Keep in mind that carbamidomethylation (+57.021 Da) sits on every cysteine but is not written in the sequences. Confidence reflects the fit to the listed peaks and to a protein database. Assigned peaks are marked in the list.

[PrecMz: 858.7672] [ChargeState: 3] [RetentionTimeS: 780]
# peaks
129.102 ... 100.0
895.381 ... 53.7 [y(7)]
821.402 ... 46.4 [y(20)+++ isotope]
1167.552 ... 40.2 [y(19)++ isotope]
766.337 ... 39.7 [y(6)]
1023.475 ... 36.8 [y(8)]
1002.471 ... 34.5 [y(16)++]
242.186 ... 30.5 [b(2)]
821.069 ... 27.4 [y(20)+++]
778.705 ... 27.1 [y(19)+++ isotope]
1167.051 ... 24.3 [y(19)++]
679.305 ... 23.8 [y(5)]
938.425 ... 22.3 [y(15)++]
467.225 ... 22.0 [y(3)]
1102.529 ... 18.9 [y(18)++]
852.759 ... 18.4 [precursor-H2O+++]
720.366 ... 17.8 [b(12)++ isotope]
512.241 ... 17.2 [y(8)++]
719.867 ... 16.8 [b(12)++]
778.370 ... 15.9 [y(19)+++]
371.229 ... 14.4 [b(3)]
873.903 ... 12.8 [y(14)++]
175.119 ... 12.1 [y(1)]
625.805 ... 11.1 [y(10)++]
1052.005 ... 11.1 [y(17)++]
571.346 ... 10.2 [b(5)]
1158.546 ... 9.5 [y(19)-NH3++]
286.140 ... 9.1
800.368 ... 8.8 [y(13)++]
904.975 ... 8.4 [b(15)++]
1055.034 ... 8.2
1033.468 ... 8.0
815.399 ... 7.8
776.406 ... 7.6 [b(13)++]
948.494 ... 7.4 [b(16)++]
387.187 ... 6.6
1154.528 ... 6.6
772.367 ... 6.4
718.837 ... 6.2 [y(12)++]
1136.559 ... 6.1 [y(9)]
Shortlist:
- IKETVKEFYGENIKESPDYER: high
PTMs: none
Formula: C115H176N28O39
Precursor error: +5.8 ppm
Intensity explained: 81%
Bond coverage: 17 of 20
Protein's organism: Homo sapiens
Order not shown by the fragments: G10-E11, P17-D18, Y19-E20

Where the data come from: Species of origin: Homo sapiens. The protease used was trypsin. Which fragmentation method? HCD.